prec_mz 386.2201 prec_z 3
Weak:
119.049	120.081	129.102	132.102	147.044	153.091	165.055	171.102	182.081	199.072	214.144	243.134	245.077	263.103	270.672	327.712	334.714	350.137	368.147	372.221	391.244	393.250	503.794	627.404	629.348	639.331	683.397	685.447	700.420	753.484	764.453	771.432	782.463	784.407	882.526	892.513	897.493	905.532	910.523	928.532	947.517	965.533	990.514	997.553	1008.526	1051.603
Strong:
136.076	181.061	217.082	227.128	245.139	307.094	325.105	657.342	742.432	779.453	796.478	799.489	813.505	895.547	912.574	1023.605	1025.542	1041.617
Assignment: DEVQRRLQL (almost certain)
Calculated mass: 1155.6360 Da
Mass error: +2.1 ppm
Protein: Phenylalanine--tRNA ligase alpha subunit (FARSA, Q9Y285)
Position in protein: 134-142
Taxon: Homo sapiens
Precursor neutral mass: 1155.638 Da
Order taken from the database: none
What each peak is:
132.102	y1
217.082	a2
243.134	y2-NH3
245.077	b2
334.714	y5-NH3++
685.447	y5
784.407	b6
796.478	y6-NH3
813.505	y6
895.547	y7-NH3
897.493	b7
912.574	y7
997.553	a8
1008.526	b8-NH3
1023.605	y8-H2O
1025.542	b8
1041.617	y8

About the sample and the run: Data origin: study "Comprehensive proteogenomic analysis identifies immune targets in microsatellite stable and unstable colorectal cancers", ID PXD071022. The sample analysed here came from Homo sapiens. Experimental condition: material: primary tumor tissue (colon); clinical group: colorectal adenocarcinoma; extract: HLA class I peptides (W6/32 immunoprecipitation). Data were acquired on peptides that had not been treated with a protease. The peptides were measured on Orbitrap Ascend.